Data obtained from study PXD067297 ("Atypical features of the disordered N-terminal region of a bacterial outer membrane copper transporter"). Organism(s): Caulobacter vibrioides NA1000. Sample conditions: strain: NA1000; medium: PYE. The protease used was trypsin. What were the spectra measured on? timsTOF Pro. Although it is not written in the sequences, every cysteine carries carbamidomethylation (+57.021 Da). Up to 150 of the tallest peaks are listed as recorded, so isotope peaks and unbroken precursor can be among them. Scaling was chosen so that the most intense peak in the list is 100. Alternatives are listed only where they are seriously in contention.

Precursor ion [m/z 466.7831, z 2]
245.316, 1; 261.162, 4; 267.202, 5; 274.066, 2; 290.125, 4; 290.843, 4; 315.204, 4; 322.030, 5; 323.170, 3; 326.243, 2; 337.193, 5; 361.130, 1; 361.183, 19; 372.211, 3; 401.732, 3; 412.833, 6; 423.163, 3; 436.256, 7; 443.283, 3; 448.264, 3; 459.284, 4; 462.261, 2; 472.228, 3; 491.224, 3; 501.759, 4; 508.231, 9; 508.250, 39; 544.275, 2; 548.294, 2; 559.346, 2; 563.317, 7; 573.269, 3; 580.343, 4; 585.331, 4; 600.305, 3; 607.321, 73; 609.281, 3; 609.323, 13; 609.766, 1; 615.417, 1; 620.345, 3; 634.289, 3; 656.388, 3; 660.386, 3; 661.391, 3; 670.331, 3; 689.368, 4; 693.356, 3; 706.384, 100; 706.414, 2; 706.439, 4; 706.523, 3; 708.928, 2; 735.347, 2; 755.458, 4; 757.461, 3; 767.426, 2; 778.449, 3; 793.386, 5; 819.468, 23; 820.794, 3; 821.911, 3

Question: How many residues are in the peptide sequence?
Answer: A total of 8 residues.

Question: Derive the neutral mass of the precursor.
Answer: By the relation M = (m/z − 1.00728) × 2, M is 931.552 Da.

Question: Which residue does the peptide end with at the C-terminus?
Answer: Arginine, written R.

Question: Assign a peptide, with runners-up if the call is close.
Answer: ILVVFEGR (prob. 99%)

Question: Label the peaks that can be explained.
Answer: 706.384 is y6, 607.321 is y5, 508.250 is y4, 819.468 is y7, 361.183 is y3, 689.368 is y6-NH3, 401.732 is y7-NH3^2+, 491.224 is y4-NH3, 326.243 is b3

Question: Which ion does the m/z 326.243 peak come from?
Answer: m/z 326.243: b3, the first 3 residues (ILV), charge 1+.